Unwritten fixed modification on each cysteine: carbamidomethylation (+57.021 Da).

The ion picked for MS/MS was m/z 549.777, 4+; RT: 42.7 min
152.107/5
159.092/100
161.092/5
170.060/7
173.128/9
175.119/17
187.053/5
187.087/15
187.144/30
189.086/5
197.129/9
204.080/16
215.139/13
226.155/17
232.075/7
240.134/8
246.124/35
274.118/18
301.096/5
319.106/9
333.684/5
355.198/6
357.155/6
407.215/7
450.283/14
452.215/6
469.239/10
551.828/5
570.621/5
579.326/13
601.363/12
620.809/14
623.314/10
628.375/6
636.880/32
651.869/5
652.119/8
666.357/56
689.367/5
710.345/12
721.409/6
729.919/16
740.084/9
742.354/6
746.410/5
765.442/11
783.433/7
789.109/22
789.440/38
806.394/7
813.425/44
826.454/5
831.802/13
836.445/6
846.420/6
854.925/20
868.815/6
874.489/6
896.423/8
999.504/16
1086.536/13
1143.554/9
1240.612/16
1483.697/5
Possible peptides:
  ITSWPKENPGSWFSEFKR (almost certain, 99%)
Modified residues: none; Molecular formula: C103H146N26O28; Theoretical neutral mass: 2195.0800 Da; Order not shown by the fragments: I1-T2, S3-W4, E7-N8, F16-K17
Interpreted peaks:
175.119: y1+
450.283: y3+
579.326: y4+
666.357: y5+
333.684: y5++
813.425: y6+
407.215: y6++
999.504: y7+
1086.536: y8+
1143.554: y9+
1240.612: y10+
620.809: y10++
1483.697: y12+
742.354: y12++
806.394: y13++
854.925: y14++
215.139: b2+
197.129: b2-H2O+
187.144: a2+
161.092: int. TS-CO
189.086: int. TS
226.155: int. PK
246.124: int. SW-CO
274.118: int. SW
355.198: int. PKE
469.239: int. PKEN
623.314: int. PKENPG
159.092: immonium W

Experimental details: The sample was prepared from Homo sapiens. Conditions of this sample: strain: primary adipose-derived stem cells; medium: StemPro E8 serum- and albumin-free medium; time: 24 h preconditioning; method: nanoUPLC C18 reversed phase, Q Exactive Plus, positive mode, label-free. The proteins underwent trypsin digestion. These are HCD spectra.